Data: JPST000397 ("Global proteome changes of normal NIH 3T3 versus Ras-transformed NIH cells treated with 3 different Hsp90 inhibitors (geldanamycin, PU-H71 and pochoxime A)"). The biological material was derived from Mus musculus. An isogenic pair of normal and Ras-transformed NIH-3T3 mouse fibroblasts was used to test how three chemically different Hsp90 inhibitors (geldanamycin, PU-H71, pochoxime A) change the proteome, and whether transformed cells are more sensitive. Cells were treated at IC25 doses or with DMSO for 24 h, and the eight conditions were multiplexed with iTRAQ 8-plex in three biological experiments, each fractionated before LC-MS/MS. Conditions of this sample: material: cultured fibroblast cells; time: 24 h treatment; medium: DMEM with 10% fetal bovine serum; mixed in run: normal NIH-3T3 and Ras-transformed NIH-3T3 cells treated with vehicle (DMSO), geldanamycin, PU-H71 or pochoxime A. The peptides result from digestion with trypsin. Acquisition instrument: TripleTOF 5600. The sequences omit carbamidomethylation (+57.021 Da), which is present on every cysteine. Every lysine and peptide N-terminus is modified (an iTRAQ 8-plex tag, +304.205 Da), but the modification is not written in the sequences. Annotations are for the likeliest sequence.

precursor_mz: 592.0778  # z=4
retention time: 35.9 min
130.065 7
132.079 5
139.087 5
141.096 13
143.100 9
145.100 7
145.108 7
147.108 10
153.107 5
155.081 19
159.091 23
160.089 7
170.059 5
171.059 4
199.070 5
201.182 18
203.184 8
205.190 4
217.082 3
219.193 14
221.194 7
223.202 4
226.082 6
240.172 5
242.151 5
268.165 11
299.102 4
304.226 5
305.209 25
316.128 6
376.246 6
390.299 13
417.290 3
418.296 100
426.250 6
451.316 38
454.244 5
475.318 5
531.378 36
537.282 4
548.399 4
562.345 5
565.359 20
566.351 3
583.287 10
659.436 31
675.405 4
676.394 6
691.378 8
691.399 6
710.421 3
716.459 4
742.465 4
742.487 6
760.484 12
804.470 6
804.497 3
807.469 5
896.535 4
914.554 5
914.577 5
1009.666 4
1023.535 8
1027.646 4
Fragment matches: y1 451.316, y2 565.359, y4 807.469, y6 1023.535, b1 418.296, b2 531.378, b3 659.436, b4 760.484, b6 914.554, b7 1027.646, y3-H2O 675.405, y3-NH3 676.394, b6-H2O 896.535, a1 390.299, int. PG 155.081, int. ES-H2O 199.070, int. ES 217.082, int. IQ 242.151, int. PGL 268.165, int. WE 316.128, int. PGLW 454.244, int. PGLWE 583.287, imm. W 159.091
Ranked matches: {"IIQTPGLWESENQNK": 0.99}
Monoisotopic mass: 2364.2899 Da | Protein match: Ras-related protein Rab-18 (Rab18, P35293) | Protein positions: 169-183 | Species: Mus musculus | Precursor neutral mass: 2364.282 Da | Order taken from the database: P5-G6, W8-E9, S10-E11, N12-Q13